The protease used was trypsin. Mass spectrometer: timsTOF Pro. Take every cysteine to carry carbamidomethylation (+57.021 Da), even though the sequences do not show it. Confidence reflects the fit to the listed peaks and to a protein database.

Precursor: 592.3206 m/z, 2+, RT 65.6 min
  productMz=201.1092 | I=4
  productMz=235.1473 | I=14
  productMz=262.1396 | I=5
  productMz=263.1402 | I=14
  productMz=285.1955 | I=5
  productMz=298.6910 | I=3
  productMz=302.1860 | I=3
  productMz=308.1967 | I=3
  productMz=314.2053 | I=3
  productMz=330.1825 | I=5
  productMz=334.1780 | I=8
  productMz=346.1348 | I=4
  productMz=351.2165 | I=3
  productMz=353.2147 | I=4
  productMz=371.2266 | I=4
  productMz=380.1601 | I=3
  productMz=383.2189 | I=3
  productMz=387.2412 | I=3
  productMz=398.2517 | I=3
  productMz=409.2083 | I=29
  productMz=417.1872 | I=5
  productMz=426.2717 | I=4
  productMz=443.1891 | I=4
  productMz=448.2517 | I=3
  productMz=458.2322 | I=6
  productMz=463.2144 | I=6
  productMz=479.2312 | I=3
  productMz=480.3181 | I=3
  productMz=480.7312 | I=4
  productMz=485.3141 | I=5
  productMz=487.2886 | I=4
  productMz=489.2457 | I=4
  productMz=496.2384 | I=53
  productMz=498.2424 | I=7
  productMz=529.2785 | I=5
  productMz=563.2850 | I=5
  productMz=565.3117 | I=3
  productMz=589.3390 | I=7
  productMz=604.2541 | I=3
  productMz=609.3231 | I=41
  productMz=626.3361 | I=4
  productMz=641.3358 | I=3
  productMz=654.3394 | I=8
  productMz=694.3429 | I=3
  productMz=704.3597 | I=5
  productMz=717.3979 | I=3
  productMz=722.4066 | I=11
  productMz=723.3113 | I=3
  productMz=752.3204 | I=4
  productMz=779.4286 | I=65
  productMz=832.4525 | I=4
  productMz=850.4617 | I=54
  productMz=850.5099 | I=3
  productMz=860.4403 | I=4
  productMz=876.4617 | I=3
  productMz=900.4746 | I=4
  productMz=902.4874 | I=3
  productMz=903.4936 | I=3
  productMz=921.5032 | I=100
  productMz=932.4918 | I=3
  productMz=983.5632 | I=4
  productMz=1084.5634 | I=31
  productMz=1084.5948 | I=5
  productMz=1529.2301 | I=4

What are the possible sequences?
1. VYAAGILSFDK (0.99)

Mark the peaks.
* 235.1473 = a2
* 262.1396 = y2
* 263.1402 = b2
* 314.2053 = int(ILS)
* 334.1780 = b3
* 371.2266 = int(GILS)
* 409.2083 = y3
* 463.2144 = int(LSFD)
* 496.2384 = y4
* 609.3231 = y5
* 722.4066 = y6
* 779.4286 = y7
* 832.4525 = y8-H2O
* 850.4617 = y8
* 903.4936 = y9-H2O
* 921.5032 = y9
* 1084.5634 = y10

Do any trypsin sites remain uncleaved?
No missed sites.